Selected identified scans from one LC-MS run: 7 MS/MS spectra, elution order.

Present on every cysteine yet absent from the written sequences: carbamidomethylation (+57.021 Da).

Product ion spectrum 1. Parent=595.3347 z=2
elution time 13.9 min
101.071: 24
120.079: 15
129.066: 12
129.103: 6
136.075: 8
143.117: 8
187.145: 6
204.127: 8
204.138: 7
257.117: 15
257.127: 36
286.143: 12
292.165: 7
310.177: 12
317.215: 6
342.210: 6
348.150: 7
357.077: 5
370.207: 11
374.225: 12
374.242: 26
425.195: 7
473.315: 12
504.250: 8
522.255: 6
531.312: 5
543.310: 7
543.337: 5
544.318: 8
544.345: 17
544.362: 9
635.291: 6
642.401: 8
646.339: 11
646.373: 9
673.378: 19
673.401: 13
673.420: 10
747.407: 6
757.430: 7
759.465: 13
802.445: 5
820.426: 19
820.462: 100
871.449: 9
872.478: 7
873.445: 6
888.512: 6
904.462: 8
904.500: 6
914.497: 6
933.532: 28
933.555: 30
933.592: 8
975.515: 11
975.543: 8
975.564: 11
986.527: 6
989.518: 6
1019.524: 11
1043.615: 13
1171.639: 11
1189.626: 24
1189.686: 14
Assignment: GAQIFEAVGLGK
Est. probability: 0.99
Chemical formula: C54H88N14O16 | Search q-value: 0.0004 | Neutral mass: 1188.655 Da | Residues the ladder does not order: G1-A2, G11-K12
What each peak is:
101.071: 24 a2
120.079: 15 imm(F)
129.066: 12 b2
129.103: 6 y1-H2O
136.075: 8 n/a
143.117: 8 n/a
187.145: 6 n/a
204.127: 8 n/a
204.138: 7 y2
257.117: 15 n/a
257.127: 36 b3
286.143: 12 n/a
292.165: 7 n/a
310.177: 12 n/a
317.215: 6 y3
342.210: 6 n/a
348.150: 7 n/a
357.077: 5 n/a
370.207: 11 b4
374.225: 12 n/a
374.242: 26 y4
425.195: 7 n/a
473.315: 12 y5
504.250: 8 n/a
522.255: 6 n/a
531.312: 5 y10²⁺
543.310: 7 n/a
543.337: 5 n/a
544.318: 8 n/a
544.345: 17 y6
544.362: 9 n/a
635.291: 6 n/a
642.401: 8 n/a
646.339: 11 n/a
646.373: 9 n/a
673.378: 19 y7
673.401: 13 n/a
673.420: 10 n/a
747.407: 6 n/a
757.430: 7 n/a
759.465: 13 n/a
802.445: 5 y8-H2O
820.426: 19 n/a
820.462: 100 y8
871.449: 9 n/a
872.478: 7 n/a
873.445: 6 b9
888.512: 6 n/a
904.462: 8 n/a
904.500: 6 n/a
914.497: 6 n/a
933.532: 28 y9
933.555: 30 n/a
933.592: 8 n/a
975.515: 11 n/a
975.543: 8 n/a
975.564: 11 n/a
986.527: 6 b10
989.518: 6 n/a
1019.524: 11 n/a
1043.615: 13 n/a
1171.639: 11 n/a
1189.626: 24 n/a
1189.686: 14 n/a

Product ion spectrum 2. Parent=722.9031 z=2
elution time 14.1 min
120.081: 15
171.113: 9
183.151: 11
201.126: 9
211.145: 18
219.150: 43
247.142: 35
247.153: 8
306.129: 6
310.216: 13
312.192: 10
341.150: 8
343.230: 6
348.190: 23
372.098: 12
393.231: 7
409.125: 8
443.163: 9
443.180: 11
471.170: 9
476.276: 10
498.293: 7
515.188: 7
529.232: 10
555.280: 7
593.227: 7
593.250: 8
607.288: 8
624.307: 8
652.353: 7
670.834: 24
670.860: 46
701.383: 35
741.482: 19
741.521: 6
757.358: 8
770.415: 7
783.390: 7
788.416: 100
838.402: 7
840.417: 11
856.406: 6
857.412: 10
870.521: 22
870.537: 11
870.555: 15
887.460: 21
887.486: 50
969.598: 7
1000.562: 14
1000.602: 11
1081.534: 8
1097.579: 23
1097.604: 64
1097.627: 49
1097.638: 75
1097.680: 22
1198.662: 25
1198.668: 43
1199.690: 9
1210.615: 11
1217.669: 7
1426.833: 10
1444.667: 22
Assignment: FVTPLVSPQDTLK
Est. probability: 0.99
Chemical formula: C67H109N15O20 | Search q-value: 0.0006 | Organism: Strongyloides stercoralis | Neutral mass: 1443.792 Da | Residues the ladder does not order: F1-V2, P8-Q9, D10-K13
What each peak is:
120.081: 15 imm(F)
171.113: 9 n/a
183.151: 11 n/a
201.126: 9 n/a
211.145: 18 n/a
219.150: 43 a2
247.142: 35 b2
247.153: 8 n/a
306.129: 6 n/a
310.216: 13 internal-PLV
312.192: 10 internal-TPL
341.150: 8 n/a
343.230: 6 y3-H2O
348.190: 23 b3
372.098: 12 n/a
393.231: 7 n/a
409.125: 8 n/a
443.163: 9 n/a
443.180: 11 n/a
471.170: 9 n/a
476.276: 10 y4
498.293: 7 n/a
515.188: 7 n/a
529.232: 10 n/a
555.280: 7 internal-PQDTL
593.227: 7 n/a
593.250: 8 n/a
607.288: 8 n/a
624.307: 8 n/a
652.353: 7 n/a
670.834: 24 n/a
670.860: 46 n/a
701.383: 35 y6
741.482: 19 n/a
741.521: 6 n/a
757.358: 8 n/a
770.415: 7 y7-H2O
783.390: 7 n/a
788.416: 100 y7
838.402: 7 n/a
840.417: 11 n/a
856.406: 6 n/a
857.412: 10 n/a
870.521: 22 n/a
870.537: 11 n/a
870.555: 15 n/a
887.460: 21 n/a
887.486: 50 y8
969.598: 7 n/a
1000.562: 14 y9
1000.602: 11 n/a
1081.534: 8 n/a
1097.579: 23 n/a
1097.604: 64 n/a
1097.627: 49 y10
1097.638: 75 n/a
1097.680: 22 n/a
1198.662: 25 n/a
1198.668: 43 y11
1199.690: 9 n/a
1210.615: 11 n/a
1217.669: 7 n/a
1426.833: 10 n/a
1444.667: 22 n/a

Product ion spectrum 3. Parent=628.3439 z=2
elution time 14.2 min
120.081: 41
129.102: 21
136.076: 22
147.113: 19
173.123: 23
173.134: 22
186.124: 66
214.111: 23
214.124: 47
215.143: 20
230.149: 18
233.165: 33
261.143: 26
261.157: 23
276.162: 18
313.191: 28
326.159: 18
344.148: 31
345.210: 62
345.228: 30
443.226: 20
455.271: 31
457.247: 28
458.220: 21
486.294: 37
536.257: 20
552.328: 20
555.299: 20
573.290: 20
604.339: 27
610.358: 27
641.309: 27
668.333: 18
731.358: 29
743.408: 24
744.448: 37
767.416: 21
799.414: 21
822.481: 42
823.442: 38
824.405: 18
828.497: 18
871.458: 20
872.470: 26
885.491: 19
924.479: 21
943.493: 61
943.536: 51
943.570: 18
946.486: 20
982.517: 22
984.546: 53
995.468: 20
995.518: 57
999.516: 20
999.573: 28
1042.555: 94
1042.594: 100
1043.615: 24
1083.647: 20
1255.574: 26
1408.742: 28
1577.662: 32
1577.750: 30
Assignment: NVVDELLQPTK
Est. probability: 0.90
Chemical formula: C55H94N14O19 | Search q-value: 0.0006 | Organism: Strongyloides stercoralis | Neutral mass: 1254.673 Da | Residues the ladder does not order: N1-V2, E5-Q8, P9-T10
What each peak is:
120.081: 41 n/a
129.102: 21 y1-H2O
136.076: 22 n/a
147.113: 19 y1
173.123: 23 n/a
173.134: 22 n/a
186.124: 66 a2
214.111: 23 n/a
214.124: 47 b2
215.143: 20 n/a
230.149: 18 y2-H2O
233.165: 33 n/a
261.143: 26 n/a
261.157: 23 n/a
276.162: 18 n/a
313.191: 28 b3
326.159: 18 n/a
344.148: 31 n/a
345.210: 62 y3
345.228: 30 n/a
443.226: 20 n/a
455.271: 31 y4-H2O
457.247: 28 n/a
458.220: 21 n/a
486.294: 37 n/a
536.257: 20 n/a
552.328: 20 n/a
555.299: 20 n/a
573.290: 20 n/a
604.339: 27 n/a
610.358: 27 n/a
641.309: 27 n/a
668.333: 18 n/a
731.358: 29 n/a
743.408: 24 n/a
744.448: 37 n/a
767.416: 21 n/a
799.414: 21 n/a
822.481: 42 n/a
823.442: 38 n/a
824.405: 18 n/a
828.497: 18 y7
871.458: 20 n/a
872.470: 26 n/a
885.491: 19 n/a
924.479: 21 n/a
943.493: 61 y8
943.536: 51 n/a
943.570: 18 n/a
946.486: 20 n/a
982.517: 22 n/a
984.546: 53 n/a
995.468: 20 n/a
995.518: 57 n/a
999.516: 20 n/a
999.573: 28 n/a
1042.555: 94 n/a
1042.594: 100 y9
1043.615: 24 n/a
1083.647: 20 n/a
1255.574: 26 n/a
1408.742: 28 n/a
1577.662: 32 n/a
1577.750: 30 n/a

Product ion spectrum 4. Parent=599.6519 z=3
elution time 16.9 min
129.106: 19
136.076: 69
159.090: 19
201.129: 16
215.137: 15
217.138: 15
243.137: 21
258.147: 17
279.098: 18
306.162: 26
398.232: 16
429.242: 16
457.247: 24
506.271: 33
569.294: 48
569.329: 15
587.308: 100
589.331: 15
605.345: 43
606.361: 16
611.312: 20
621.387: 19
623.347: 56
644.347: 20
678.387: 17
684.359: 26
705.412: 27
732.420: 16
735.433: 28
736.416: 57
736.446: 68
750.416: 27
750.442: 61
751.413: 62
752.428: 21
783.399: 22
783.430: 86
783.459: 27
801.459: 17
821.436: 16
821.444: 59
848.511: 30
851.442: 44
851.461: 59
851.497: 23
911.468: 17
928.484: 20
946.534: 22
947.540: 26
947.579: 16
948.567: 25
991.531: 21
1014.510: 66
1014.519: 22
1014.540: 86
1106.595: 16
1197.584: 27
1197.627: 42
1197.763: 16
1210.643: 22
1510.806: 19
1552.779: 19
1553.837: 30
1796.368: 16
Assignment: KLDETPVYDLDTFLK
Est. probability: 0.90
Chemical formula: C83H129N17O27 | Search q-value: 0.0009 | Neutral mass: 1795.934 Da | Residues the ladder does not order: K1-T5, D11-K15
What each peak is:
129.106: 19 n/a
136.076: 69 imm(Y)
159.090: 19 n/a
201.129: 16 n/a
215.137: 15 n/a
217.138: 15 n/a
243.137: 21 n/a
258.147: 17 n/a
279.098: 18 n/a
306.162: 26 n/a
398.232: 16 n/a
429.242: 16 n/a
457.247: 24 n/a
506.271: 33 n/a
569.294: 48 b5-H2O
569.329: 15 n/a
587.308: 100 b5
589.331: 15 n/a
605.345: 43 n/a
606.361: 16 n/a
611.312: 20 n/a
621.387: 19 n/a
623.347: 56 y5
644.347: 20 n/a
678.387: 17 n/a
684.359: 26 b6
705.412: 27 n/a
732.420: 16 n/a
735.433: 28 n/a
736.416: 57 y6
736.446: 68 n/a
750.416: 27 n/a
750.442: 61 n/a
751.413: 62 n/a
752.428: 21 n/a
783.399: 22 n/a
783.430: 86 b7
783.459: 27 n/a
801.459: 17 n/a
821.436: 16 n/a
821.444: 59 n/a
848.511: 30 n/a
851.442: 44 y7
851.461: 59 n/a
851.497: 23 n/a
911.468: 17 n/a
928.484: 20 b8-H2O
946.534: 22 n/a
947.540: 26 n/a
947.579: 16 n/a
948.567: 25 n/a
991.531: 21 n/a
1014.510: 66 y8
1014.519: 22 n/a
1014.540: 86 n/a
1106.595: 16 n/a
1197.584: 27 n/a
1197.627: 42 n/a
1197.763: 16 n/a
1210.643: 22 y10
1510.806: 19 n/a
1552.779: 19 n/a
1553.837: 30 n/a
1796.368: 16 n/a

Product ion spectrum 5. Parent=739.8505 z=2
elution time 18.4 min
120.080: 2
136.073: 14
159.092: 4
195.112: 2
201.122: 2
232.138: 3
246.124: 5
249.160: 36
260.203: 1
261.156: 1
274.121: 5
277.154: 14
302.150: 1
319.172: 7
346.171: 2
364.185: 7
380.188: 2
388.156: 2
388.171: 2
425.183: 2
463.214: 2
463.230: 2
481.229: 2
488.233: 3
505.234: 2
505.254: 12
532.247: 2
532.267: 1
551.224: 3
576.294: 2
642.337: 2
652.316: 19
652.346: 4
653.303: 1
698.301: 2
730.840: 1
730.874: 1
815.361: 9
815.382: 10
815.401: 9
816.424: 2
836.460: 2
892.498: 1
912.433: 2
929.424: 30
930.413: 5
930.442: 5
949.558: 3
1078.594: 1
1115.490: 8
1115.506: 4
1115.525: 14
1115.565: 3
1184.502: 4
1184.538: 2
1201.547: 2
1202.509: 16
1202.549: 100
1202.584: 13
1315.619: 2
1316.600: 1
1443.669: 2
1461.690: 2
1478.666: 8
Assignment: YISWNYFWSGR
Est. probability: 0.99
Chemical formula: C73H91N17O17 | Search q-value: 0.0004 | Neutral mass: 1477.686 Da | Residues the ladder does not order: G10-R11
What each peak is:
120.080: 2 imm(F)
136.073: 14 imm(Y)
159.092: 4 imm(W)
195.112: 2 n/a
201.122: 2 internal-IS
232.138: 3 y2
246.124: 5 n/a
249.160: 36 a2
260.203: 1 n/a
261.156: 1 n/a
274.121: 5 n/a
277.154: 14 b2
302.150: 1 y3-NH3
319.172: 7 y3
346.171: 2 b3-H2O
364.185: 7 b3
380.188: 2 n/a
388.156: 2 n/a
388.171: 2 n/a
425.183: 2 internal-NYF
463.214: 2 n/a
463.230: 2 n/a
481.229: 2 n/a
488.233: 3 n/a
505.234: 2 n/a
505.254: 12 y4
532.247: 2 b4-H2O
532.267: 1 n/a
551.224: 3 internal-SWNY
576.294: 2 n/a
642.337: 2 n/a
652.316: 19 y5
652.346: 4 n/a
653.303: 1 n/a
698.301: 2 n/a
730.840: 1 precursor-H2O²⁺
730.874: 1 n/a
815.361: 9 n/a
815.382: 10 y6
815.401: 9 n/a
816.424: 2 n/a
836.460: 2 n/a
892.498: 1 n/a
912.433: 2 n/a
929.424: 30 y7
930.413: 5 n/a
930.442: 5 n/a
949.558: 3 n/a
1078.594: 1 n/a
1115.490: 8 n/a
1115.506: 4 y8
1115.525: 14 n/a
1115.565: 3 n/a
1184.502: 4 n/a
1184.538: 2 y9-H2O
1201.547: 2 n/a
1202.509: 16 n/a
1202.549: 100 y9
1202.584: 13 n/a
1315.619: 2 y10
1316.600: 1 n/a
1443.669: 2 n/a
1461.690: 2 n/a
1478.666: 8 n/a

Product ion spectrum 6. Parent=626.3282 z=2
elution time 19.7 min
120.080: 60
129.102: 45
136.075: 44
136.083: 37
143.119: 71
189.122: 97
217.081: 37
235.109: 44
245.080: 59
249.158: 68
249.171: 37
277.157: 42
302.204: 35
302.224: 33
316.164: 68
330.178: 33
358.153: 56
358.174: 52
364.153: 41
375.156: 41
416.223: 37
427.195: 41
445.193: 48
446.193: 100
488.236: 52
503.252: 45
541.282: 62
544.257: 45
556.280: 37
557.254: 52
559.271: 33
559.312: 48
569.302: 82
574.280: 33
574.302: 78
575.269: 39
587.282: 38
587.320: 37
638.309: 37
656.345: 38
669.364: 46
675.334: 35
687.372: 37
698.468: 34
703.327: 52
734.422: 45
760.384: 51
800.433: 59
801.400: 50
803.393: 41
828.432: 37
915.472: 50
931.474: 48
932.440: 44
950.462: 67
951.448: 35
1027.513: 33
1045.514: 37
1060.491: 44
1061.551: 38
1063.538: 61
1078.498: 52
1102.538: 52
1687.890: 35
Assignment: TASLDVSFELGI
Est. probability: 0.90
Chemical formula: C56H90N12O20 | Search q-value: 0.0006 | Organism: Strongyloides stercoralis | Neutral mass: 1250.642 Da | Residues the ladder does not order: T1-D5, V6-E9, G11-I12
What each peak is:
120.080: 60 imm(F)
129.102: 45 n/a
136.075: 44 n/a
136.083: 37 n/a
143.119: 71 n/a
189.122: 97 y2
217.081: 37 n/a
235.109: 44 n/a
245.080: 59 n/a
249.158: 68 n/a
249.171: 37 n/a
277.157: 42 n/a
302.204: 35 y3
302.224: 33 n/a
316.164: 68 n/a
330.178: 33 n/a
358.153: 56 n/a
358.174: 52 n/a
364.153: 41 internal-SFE
375.156: 41 n/a
416.223: 37 n/a
427.195: 41 n/a
445.193: 48 n/a
446.193: 100 n/a
488.236: 52 b5
503.252: 45 n/a
541.282: 62 n/a
544.257: 45 n/a
556.280: 37 n/a
557.254: 52 n/a
559.271: 33 n/a
559.312: 48 n/a
569.302: 82 b6-H2O
574.280: 33 n/a
574.302: 78 n/a
575.269: 39 n/a
587.282: 38 n/a
587.320: 37 n/a
638.309: 37 n/a
656.345: 38 n/a
669.364: 46 n/a
675.334: 35 n/a
687.372: 37 n/a
698.468: 34 n/a
703.327: 52 n/a
734.422: 45 n/a
760.384: 51 n/a
800.433: 59 n/a
801.400: 50 n/a
803.393: 41 b8-H2O
828.432: 37 n/a
915.472: 50 n/a
931.474: 48 n/a
932.440: 44 b9-H2O
950.462: 67 b9
951.448: 35 n/a
1027.513: 33 n/a
1045.514: 37 b10-H2O
1060.491: 44 n/a
1061.551: 38 y10-H2O
1063.538: 61 b10
1078.498: 52 n/a
1102.538: 52 b11-H2O
1687.890: 35 n/a

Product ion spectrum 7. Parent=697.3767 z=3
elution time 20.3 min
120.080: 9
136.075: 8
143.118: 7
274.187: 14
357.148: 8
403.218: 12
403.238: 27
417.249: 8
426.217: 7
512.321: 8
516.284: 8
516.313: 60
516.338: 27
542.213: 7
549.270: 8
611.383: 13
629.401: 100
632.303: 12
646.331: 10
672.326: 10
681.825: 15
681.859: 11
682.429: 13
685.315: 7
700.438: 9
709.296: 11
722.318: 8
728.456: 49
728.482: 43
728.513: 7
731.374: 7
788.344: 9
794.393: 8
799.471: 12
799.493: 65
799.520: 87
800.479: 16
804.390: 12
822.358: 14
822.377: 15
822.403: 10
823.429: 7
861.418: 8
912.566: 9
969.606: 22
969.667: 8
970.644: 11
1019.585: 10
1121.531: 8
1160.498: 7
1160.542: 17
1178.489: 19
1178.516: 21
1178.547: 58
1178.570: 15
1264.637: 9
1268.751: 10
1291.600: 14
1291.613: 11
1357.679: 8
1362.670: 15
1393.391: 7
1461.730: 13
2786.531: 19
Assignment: YGIGSACIGGGQGIAVLLERV
Est. probability: 0.99
Chemical formula: C91H152N26O28S | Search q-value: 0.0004 | Organism: Strongyloides stercoralis | Neutral mass: 2089.108 Da | Residues the ladder does not order: Y1-A6, G9-Q12, R20-V21
What each peak is:
120.080: 9 n/a
136.075: 8 imm(Y)
143.118: 7 n/a
274.187: 14 y2
357.148: 8 n/a
403.218: 12 n/a
403.238: 27 y3
417.249: 8 n/a
426.217: 7 n/a
512.321: 8 internal-LLER
516.284: 8 n/a
516.313: 60 y4
516.338: 27 n/a
542.213: 7 n/a
549.270: 8 b6
611.383: 13 y5-H2O
629.401: 100 y5
632.303: 12 n/a
646.331: 10 n/a
672.326: 10 n/a
681.825: 15 n/a
681.859: 11 n/a
682.429: 13 n/a
685.315: 7 n/a
700.438: 9 n/a
709.296: 11 b7
722.318: 8 n/a
728.456: 49 y6
728.482: 43 n/a
728.513: 7 n/a
731.374: 7 n/a
788.344: 9 n/a
794.393: 8 n/a
799.471: 12 n/a
799.493: 65 y7
799.520: 87 n/a
800.479: 16 n/a
804.390: 12 n/a
822.358: 14 n/a
822.377: 15 b8
822.403: 10 n/a
823.429: 7 n/a
861.418: 8 n/a
912.566: 9 n/a
969.606: 22 y9
969.667: 8 n/a
970.644: 11 n/a
1019.585: 10 n/a
1121.531: 8 n/a
1160.498: 7 b13-H2O
1160.542: 17 n/a
1178.489: 19 n/a
1178.516: 21 b13
1178.547: 58 n/a
1178.570: 15 n/a
1264.637: 9 n/a
1268.751: 10 y13
1291.600: 14 n/a
1291.613: 11 b14
1357.679: 8 n/a
1362.670: 15 b15
1393.391: 7 n/a
1461.730: 13 b16
2786.531: 19 n/a

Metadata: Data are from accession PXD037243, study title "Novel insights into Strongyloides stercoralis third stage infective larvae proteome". Sampled organism(s): Strongyloides stercoralis. Digestion enzyme: trypsin. Mass spectrometer used: TripleTOF 5600.